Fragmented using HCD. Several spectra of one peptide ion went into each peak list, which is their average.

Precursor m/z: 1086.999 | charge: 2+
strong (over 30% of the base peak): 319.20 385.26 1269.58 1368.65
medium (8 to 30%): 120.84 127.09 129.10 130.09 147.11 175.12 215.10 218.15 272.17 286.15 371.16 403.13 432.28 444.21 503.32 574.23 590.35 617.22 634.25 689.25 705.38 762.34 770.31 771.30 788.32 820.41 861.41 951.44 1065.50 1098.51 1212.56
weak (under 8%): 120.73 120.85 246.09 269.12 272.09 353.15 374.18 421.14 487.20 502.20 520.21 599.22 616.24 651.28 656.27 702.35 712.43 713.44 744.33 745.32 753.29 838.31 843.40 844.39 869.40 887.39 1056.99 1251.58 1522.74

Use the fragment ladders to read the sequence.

The precursor m/z of 1086.999 at charge 2+ translates to a neutral mass of 2171.983 Da.

From the C-terminus, the y series, with water plus one proton (19.018) as its origin:
y1 147.11: +128.09 = K
y2 218.15: +71.04 = A
y3 319.20: +101.05 = T
y4 432.28: +113.08 = L/I
y5 503.32: +71.04 = A
y6 590.35: +87.03 = S
y7 705.38: +115.03 = D
y8 820.41: +115.03 = D
y9 951.44: +131.03 = M
y10 1098.51: +147.07 = F
y11 1212.56: +114.05 = N
y12 1269.58: +57.02 = G
y13 1368.65: +99.07 = V
Mass difference, last y ion to MH+: 804.34 = a gap that this step does not resolve

Result: (804.34 Da)VGNFMDDSALTAK, incomplete where a mass is shown. Any L could be I.

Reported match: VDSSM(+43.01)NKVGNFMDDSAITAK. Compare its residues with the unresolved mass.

VDSSM(+43.01)NK accounts for the 804.34 gap (calc. 804.344).
The whole peptide comes to 2171.983 Da, against 2171.983 measured.

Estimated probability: 99%
Ion assignments: 129.10 y1-H2O+, 130.09 y1-NH3+, 147.11 y1+, 215.10 b2+, 218.15 y2+, 319.20 y3+, 371.16 b4-H2O+, 432.28 y4+, 503.32 y5+, 590.35 y6+, 705.38 y7+, 788.32 b7-NH3+, 820.41 y8+, 887.39 b8-NH3+, 951.44 y9+, 1098.51 y10+, 1212.56 y11+, 1251.58 y12-H2O+, 1269.58 y12+, 1368.65 y13+